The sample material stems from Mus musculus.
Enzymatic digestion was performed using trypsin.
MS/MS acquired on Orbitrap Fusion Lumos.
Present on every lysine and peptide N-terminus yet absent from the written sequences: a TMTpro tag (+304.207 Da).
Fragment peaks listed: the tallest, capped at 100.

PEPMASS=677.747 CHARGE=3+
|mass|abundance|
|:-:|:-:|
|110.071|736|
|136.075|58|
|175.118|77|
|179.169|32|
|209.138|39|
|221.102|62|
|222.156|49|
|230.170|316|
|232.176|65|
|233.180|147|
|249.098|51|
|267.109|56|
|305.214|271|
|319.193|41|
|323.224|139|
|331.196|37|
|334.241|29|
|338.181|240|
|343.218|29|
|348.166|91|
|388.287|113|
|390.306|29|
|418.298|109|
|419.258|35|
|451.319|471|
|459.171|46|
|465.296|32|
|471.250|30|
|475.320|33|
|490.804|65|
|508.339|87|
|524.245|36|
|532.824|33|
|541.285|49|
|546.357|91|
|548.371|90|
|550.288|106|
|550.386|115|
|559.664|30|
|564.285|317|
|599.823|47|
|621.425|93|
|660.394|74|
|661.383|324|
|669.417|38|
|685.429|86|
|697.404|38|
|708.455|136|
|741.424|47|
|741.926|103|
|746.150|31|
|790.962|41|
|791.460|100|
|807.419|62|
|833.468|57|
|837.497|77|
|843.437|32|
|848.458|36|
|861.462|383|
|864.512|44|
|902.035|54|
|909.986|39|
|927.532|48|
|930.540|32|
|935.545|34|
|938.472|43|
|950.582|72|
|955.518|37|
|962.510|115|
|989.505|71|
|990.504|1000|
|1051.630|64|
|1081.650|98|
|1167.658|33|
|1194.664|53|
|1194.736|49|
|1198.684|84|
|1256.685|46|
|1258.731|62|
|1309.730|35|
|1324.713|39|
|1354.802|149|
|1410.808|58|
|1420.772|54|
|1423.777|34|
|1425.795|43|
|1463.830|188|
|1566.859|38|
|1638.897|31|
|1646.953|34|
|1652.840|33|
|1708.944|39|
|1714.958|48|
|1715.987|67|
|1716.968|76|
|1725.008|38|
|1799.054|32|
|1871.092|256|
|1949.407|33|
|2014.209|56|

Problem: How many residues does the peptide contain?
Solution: Residues: 10.

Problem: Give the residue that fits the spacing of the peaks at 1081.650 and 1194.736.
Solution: The separation is 113.086, consistent with leucine or isoleucine (L/I) at residue mass 113.084.

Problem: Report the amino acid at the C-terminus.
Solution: It is lysine (K).

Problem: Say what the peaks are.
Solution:
| m/z | ion |
|---|---|
| 305.21 | tag ion |
| 419.26 | b(1) |
| 451.32 | y(1) |
| 490.80 | b(3)²⁺ |
| 550.39 | y(2) |
| 621.43 | y(3) |
| 708.46 | y(4) |
| 741.42 | b(8)²⁺ |
| 790.96 | b(9)²⁺ |
| 837.50 | y(5) |
| 950.58 | y(6) |
| 1051.63 | y(7) |
| 1081.65 | b(4) |
| 1194.74 | b(5) |
| 1410.81 | b(7) |
| 1463.83 | b(8)-H2O |

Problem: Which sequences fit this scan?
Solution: NKETLESAVK (99%)

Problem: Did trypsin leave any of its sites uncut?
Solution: Missed cleavages: 1; C-terminal to K2.

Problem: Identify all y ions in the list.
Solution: y1, y2, y3, y4, y5, y6 and y7.

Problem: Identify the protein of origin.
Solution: Coiled-coil domain-containing protein 91 (Ccdc91, Q9D8L5), residues 300 to 309.

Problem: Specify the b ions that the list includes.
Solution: b1, b3, b4, b5, b7, b8 and b9.